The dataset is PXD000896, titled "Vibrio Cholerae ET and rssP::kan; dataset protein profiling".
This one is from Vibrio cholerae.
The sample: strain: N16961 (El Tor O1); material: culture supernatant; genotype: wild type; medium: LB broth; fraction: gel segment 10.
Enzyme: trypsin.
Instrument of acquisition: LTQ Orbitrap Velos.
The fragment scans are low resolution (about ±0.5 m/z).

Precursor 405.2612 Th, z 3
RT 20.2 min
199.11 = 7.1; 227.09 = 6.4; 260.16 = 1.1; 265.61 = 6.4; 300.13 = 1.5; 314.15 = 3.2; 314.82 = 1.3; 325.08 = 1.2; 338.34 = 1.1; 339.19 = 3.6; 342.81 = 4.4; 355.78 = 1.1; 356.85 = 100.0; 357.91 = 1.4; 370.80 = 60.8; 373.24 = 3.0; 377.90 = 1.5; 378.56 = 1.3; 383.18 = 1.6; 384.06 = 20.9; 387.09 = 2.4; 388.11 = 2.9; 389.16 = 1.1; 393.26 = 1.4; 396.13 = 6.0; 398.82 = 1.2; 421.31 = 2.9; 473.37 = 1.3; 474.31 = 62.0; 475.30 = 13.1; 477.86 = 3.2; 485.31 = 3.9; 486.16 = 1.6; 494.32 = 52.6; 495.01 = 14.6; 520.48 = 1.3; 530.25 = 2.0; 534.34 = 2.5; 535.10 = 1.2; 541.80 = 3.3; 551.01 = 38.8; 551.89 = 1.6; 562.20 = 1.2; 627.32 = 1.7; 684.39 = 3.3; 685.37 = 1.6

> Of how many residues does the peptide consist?
Its length is 10 residues.

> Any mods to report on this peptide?
Affirmative: oxidation on M4.

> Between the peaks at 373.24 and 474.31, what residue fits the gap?
Observed difference: 101.07. Matching residue: threonine (T). Residue mass: 101.05.

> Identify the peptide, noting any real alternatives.
ILRM(ox)PITLLK (confidence 99%)

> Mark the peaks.
| m/z | ion |
|---|---|
| 474.31 | y4 |
| 370.80 | b6 2+ |
| 494.32 | y8 2+ |
| 551.01 | y9 2+ |
| 475.30 | y4 iso1 |
| 199.11 | a2 |
| 227.09 | b2 |
| 265.61 | b4 2+ |
| 342.81 | y6 2+ |
| 485.31 | y8-H2O 2+ |
| 684.39 | y6 |
| 541.80 | y9-H2O 2+ |
| 314.15 | b5 2+ |
| 477.86 | b8 2+ |
| 373.24 | y3 |
| 421.31 | b7 2+ |
| 534.34 | b9 2+ |
| 685.37 | y6 iso1 |